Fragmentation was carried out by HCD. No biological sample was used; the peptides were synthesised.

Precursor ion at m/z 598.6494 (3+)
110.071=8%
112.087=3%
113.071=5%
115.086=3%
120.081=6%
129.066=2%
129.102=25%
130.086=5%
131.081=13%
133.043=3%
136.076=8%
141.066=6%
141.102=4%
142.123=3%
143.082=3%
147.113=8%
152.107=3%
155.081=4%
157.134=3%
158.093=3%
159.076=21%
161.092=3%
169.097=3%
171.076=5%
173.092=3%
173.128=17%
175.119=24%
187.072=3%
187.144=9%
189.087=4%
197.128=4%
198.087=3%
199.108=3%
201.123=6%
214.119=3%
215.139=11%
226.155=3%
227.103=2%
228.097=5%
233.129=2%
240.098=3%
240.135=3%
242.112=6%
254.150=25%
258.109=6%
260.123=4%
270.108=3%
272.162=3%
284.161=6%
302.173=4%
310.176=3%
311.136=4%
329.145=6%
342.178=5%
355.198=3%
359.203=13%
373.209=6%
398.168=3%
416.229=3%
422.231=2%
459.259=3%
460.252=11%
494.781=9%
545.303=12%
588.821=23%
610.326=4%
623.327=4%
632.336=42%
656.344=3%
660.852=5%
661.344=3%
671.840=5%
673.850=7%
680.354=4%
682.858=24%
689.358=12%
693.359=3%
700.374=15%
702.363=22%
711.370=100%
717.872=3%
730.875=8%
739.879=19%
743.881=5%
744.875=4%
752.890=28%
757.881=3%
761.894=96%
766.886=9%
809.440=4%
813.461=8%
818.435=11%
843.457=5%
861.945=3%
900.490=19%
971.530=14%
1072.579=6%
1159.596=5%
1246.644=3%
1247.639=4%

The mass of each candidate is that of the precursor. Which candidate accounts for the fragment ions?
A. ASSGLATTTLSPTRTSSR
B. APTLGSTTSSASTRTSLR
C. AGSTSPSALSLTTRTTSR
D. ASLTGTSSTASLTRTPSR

Answer: D
How many b and y ions does each candidate match? 6 for A, 3 for B, 4 for C and 16 for D.

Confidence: secure
Fragment assignments:
| m/z | ion |
|---|---|
| 112.087 | immonium R-NH3 |
| 131.081 | a2 |
| 141.066 | b2-H2O |
| 155.081 | int. TA-H2O |
| 158.093 | y1-NH3 |
| 159.076 | b2 |
| 161.092 | int. TS-CO |
| 171.076 | int. TS-H2O |
| 173.092 | int. TA |
| 173.128 | int. SL-CO |
| 175.119 | y1 |
| 187.144 | int. LT-CO |
| 189.087 | int. TS |
| 197.128 | int. LT-H2O |
| 199.108 | int. TP |
| 201.123 | int. SL |
| 215.139 | int. LT |
| 242.112 | int. TGT-H2O |
| 254.150 | b3-H2O |
| 260.123 | int. TGT |
| 272.162 | b3 |
| 284.161 | int. SLT-H2O |
| 302.173 | int. SLT |
| 342.178 | y3-NH3 |
| 355.198 | b4-H2O |
| 359.203 | y3 |
| 373.209 | b4 |
| 459.259 | y8++ |
| 460.252 | y4 |
| 494.781 | y9++ |
| 545.303 | y10++ |
| 588.821 | y11++ |
| 623.327 | y12-H2O++ |
| 632.336 | y12++ |
| 673.850 | y13-H2O++ |
| 682.858 | y13++ |
| 700.374 | y6-NH3 |
| 702.363 | y14-H2O++ |
| 711.370 | y14++ |
| 752.890 | y15-H2O++ |
| 761.894 | y15++ |
| 813.461 | y7-NH3 |
| 818.435 | y16++ |
| 861.945 | y17++ |
| 900.490 | y8-NH3 |
| 971.530 | y9-NH3 |
| 1072.579 | y10-NH3 |
| 1159.596 | y11-NH3 |
| 1246.644 | y12-NH3 |
| 1247.639 | y12-NH3 iso1 |